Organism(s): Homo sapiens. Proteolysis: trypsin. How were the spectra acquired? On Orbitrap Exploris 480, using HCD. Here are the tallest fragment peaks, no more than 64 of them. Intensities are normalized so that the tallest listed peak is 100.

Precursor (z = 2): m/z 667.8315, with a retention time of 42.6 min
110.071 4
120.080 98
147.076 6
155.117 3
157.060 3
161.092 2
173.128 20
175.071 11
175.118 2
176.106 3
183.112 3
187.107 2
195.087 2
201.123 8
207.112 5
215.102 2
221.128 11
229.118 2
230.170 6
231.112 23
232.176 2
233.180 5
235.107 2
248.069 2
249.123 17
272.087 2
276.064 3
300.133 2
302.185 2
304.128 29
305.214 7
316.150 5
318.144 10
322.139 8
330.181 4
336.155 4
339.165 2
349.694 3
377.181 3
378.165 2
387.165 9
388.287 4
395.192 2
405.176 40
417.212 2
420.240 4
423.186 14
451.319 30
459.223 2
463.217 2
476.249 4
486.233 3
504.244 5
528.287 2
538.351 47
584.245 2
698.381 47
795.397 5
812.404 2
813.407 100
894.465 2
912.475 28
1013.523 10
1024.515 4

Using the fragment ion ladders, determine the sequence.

Neutral mass 1333.648 Da (precursor m/z 667.8315, 2+).

The y ions, taken from the C-terminus, build up from water plus a proton (19.018):
y1 451.319: +432.301 = K(+304.21)
y2 538.351: +87.032 = S
y3 698.381: +160.030 = C(+57.02)
y4 813.407: +115.026 = D
y5 912.475: +99.068 = V
y6 1013.523: +101.048 = T
Interval from the last y ion to the full peptide (MH+): 321.13 = a gap, left open

b-ion series, N-terminus onward, starting at 1.007 (a proton):
b2 175.071: +174.064 = perhaps S + S
b3 322.139: +147.068 = F
b4 423.186: +101.047 = T

Together the steps give [gap 174.064]FTVDC[Carbamidomethyl]SK[TMTpro], with each open stretch written as its mass.

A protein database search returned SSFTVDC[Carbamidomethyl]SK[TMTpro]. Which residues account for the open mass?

The gap of 174.064 is SS, calculated 174.064.
Its calculated mass is 1333.651 Da, and the precursor gives 1333.648.

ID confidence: high
Peaks accounted for:
ion	m/z
y1	451.319
y2	538.351
y3	698.381
y4	813.407
y5	912.475
y6	1013.523
b2	175.071
b3	322.139
b4	423.186
y4-H2O	795.397
y5-H2O	894.465
b2-H2O	157.060
b3-H2O	304.128
b4-H2O	405.176
b5-H2O	504.244
a2	147.076
a4	395.192
internal-TV-CO	173.128
internal-TV-H2O	183.112
internal-VD-CO	187.107
internal-TV	201.123
internal-SF-CO	207.112
internal-VD	215.102
internal-FT-CO	221.128
internal-FT-H2O	231.112
internal-SF	235.107
internal-C[Carbamidomethyl]S	248.069
internal-FT	249.123
internal-DC[Carbamidomethyl]	276.064
internal-TVD	316.150
internal-SFT-H2O	318.144
internal-SFT	336.155
internal-FTVD	463.217
immonium F	120.080
tag ion	305.214